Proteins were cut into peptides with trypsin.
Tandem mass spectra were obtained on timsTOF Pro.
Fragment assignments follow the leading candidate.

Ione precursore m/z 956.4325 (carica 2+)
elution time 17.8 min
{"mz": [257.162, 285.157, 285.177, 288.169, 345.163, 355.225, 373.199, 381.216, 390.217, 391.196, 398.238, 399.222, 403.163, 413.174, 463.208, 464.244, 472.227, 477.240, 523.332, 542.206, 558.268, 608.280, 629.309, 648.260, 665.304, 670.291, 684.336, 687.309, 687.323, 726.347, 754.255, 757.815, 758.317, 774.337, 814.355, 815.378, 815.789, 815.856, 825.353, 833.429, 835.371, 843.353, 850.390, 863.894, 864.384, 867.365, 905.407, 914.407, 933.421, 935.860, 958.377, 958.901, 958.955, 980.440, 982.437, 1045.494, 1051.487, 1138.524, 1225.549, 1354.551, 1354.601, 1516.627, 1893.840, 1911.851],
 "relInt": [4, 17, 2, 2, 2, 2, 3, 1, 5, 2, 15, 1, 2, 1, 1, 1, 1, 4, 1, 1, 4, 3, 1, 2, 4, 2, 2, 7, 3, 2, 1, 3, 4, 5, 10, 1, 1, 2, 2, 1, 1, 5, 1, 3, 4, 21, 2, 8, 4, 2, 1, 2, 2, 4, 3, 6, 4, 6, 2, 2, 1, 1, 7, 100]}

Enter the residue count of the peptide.
18 residues in total.

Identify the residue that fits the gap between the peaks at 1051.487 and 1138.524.
The step is 87.037; serine (S) has residue mass 87.032 and matches it.

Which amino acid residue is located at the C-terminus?
K, lysine.

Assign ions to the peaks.
390.22 [y_3], 477.24 [y_4], 608.28 [y_5], 665.30 [y_6], 867.37 [y_8], 980.44 [y_9], 1051.49 [y_10], 1138.52 [y_11], 1225.55 [y_12], 1354.60 [y_13], 757.82 [y_14^2+], 814.36 [y_15^2+], 863.89 [y_16^2+], 285.16 [b_3], 398.24 [b_4], 558.27 [b_5], 687.31 [b_6], 774.34 [b_7], 1045.49 [b_10], 381.22 [b_4-NH3], 670.29 [b_6-NH3], 843.35 [b_8-H2O], 914.41 [b_9-H2O], 257.16 [a_3], 1911.85 [prec], 403.16 [int IC(+57.02)E], 758.32 [y_14^2+ M+1]

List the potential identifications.
NAVIC(+57.02)ESSAIDSGMSGWK
Certainty: high, 99%

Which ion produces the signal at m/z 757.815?
The peak at m/z 757.815 comes from y_14^2+, that is, the last 14 residues (CESSAIDSGMSGWK), charge 2+.

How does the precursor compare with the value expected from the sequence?
Theoretical m/z = 956.4324, thus error = +0.1 ppm.

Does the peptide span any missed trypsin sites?
Zero.

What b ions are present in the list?
b3, b4, b5, b6, b7 and b10.